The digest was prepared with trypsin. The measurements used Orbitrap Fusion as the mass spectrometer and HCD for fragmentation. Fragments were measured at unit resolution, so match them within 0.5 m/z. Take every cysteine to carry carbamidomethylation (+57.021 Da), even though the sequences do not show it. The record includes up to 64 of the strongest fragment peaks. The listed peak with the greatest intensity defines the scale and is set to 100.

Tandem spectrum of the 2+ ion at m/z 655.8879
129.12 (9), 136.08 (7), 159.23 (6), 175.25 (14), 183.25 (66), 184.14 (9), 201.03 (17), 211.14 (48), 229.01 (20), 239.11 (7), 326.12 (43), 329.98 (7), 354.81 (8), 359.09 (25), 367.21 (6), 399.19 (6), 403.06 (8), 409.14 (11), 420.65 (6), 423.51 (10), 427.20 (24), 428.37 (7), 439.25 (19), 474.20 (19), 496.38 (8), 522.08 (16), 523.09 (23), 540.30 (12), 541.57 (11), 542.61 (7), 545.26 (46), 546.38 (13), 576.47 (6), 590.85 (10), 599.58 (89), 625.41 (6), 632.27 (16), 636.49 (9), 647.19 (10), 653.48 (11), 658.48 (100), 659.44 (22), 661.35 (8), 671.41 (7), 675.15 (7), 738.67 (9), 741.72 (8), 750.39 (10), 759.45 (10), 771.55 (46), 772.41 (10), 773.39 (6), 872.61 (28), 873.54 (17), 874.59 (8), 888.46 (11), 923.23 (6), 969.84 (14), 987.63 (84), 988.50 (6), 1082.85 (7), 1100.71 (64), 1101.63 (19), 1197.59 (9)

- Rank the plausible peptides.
  LPLDTILADAIR
How sure: confident

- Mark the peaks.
  y1 (175.25), a2 (183.25), b2 (211.14), y6^2+ (329.98), y3 (359.09), b4 (439.25), y4 (474.20), b5 (540.30), y5 (545.26), y5 isotope (546.38), y11^2+ (599.58), a6 (625.41), parent-H2O^2+ (647.19), b6 (653.48), y6 (658.48), y6 isotope (659.44), y7 (771.55), y7 isotope (772.41), y8 (872.61), y8 isotope (873.54), y9 (987.63), y9 isotope (988.50), y10-H2O (1082.85), y10 (1100.71), y10 isotope (1101.63), y11 (1197.59)